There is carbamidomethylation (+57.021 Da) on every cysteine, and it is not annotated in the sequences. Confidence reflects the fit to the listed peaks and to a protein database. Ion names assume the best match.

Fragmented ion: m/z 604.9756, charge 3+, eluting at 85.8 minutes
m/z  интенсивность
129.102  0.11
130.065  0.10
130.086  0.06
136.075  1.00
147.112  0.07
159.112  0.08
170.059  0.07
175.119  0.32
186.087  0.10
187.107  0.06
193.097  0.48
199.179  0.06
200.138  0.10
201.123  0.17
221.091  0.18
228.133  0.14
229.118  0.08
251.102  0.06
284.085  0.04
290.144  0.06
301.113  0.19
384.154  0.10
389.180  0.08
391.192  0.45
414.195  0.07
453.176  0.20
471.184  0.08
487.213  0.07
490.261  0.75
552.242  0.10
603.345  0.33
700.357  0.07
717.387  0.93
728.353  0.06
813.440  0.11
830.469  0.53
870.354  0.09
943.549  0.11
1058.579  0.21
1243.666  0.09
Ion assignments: 136.075 (imm Y); 717.387 (y(6)); 490.261 (y(4)); 830.469 (y(7)); 193.097 (a(2)); 391.192 (y(3)); 603.345 (y(5)); 175.119 (y(1)); 1058.579 (y(9)); 453.176 (b(4)-H2O); 301.113 (int GQD); 221.091 (b(2)); 201.123 (int VT); 228.133 (int IN); 943.549 (y(8)); 813.440 (y(7)-NH3); 552.242 (b(5)-H2O); 186.087 (int GQ); 200.138 (int IN-CO); 384.154 (b(3)); 870.354 (b(8)); 1243.666 (y(11)); 159.112 (int SV-CO); 229.118 (int DI); 471.184 (b(4)); 700.357 (y(6)-NH3); 414.195 (int GQDI); 251.102 (int YS); 187.107 (int SV); 290.144 (y(2))
Shortlist: {"GYYSVGQDIINLVTDR": 0.99}
Calculated mass: 1811.9054 Da
Cleavages seen: 13 of 15
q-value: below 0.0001
Observed mass: 1811.905 Da
Residues the ladder does not order: G1-Y2, G6-Q7

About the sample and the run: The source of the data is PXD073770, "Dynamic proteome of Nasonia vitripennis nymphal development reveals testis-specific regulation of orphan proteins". The sample was obtained from Nasonia vitripennis. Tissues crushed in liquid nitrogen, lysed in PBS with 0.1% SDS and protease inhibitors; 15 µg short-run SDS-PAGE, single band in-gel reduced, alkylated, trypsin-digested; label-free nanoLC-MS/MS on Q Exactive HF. Peptides were produced with trypsin as the protease. Acquired on Q Exactive HF.